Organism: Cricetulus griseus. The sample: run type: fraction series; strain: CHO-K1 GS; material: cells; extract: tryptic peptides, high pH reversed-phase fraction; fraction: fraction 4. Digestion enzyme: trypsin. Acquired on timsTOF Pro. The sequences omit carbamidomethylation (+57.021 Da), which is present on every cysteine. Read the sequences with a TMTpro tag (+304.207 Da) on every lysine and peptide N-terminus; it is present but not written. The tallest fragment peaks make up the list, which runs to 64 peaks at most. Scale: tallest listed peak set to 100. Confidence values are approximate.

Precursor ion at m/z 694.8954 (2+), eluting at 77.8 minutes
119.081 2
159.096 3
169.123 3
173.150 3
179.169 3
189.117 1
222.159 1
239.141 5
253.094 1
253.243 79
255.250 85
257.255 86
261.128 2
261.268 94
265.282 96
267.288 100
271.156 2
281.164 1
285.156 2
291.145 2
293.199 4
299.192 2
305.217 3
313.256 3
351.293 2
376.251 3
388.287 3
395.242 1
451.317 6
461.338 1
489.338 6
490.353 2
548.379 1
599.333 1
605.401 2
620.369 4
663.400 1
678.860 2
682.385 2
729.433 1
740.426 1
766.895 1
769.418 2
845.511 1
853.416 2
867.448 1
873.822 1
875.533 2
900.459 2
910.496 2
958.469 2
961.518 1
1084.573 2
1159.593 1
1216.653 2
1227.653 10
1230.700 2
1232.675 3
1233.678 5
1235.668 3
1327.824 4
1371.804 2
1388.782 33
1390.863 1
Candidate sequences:
* ALMSCAK (confidence 0.80)
* other (confidence 0.20)
Fragment ions: 451.317 = y1; 682.385 = y3; 769.418 = y4; 900.459 = y5; 376.251 = b1; 489.338 = b2; 620.369 = b3; 867.448 = b5; 461.338 = a2; 1388.782 = parent